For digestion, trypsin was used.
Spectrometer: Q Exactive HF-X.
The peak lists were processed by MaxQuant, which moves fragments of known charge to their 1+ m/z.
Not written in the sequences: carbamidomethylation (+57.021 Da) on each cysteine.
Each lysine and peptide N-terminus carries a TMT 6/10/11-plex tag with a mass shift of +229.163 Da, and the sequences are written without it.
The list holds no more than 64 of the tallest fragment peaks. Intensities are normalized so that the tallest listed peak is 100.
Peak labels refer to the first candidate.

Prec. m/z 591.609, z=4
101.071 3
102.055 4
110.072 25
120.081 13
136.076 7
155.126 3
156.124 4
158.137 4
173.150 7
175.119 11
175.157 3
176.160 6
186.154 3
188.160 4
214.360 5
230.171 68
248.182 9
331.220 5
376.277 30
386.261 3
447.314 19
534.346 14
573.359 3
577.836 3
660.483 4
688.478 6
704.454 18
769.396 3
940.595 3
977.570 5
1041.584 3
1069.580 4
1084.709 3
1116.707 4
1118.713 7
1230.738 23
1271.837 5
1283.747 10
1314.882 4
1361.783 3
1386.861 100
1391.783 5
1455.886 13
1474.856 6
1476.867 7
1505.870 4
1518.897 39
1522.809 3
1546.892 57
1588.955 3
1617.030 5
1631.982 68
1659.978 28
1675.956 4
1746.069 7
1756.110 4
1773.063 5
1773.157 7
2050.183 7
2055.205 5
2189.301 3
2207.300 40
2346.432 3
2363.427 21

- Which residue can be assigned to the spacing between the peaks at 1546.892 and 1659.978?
  The spacing comes out at 113.086. That corresponds to leucine or isoleucine (L/I), residue mass 113.084.

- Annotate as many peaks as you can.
  1386.861 -> b6, 230.171 -> intact tag, 1631.982 -> a8, 1546.892 -> b7, 1518.897 -> a7, 376.277 -> y1, 1659.978 -> b8, 2363.427 -> precursor, 447.314 -> y2, 704.454 -> y5, 534.346 -> y3, 688.478 -> b2, 331.220 -> b1, 1773.063 -> b9, 1271.837 -> b5, 977.570 -> y7, 1675.956 -> y11, 660.483 -> a2, 102.055 -> immonium E, 573.359 -> y4-H2O

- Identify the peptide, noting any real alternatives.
  TKPKEDCLLGSAK
Certainty: 99%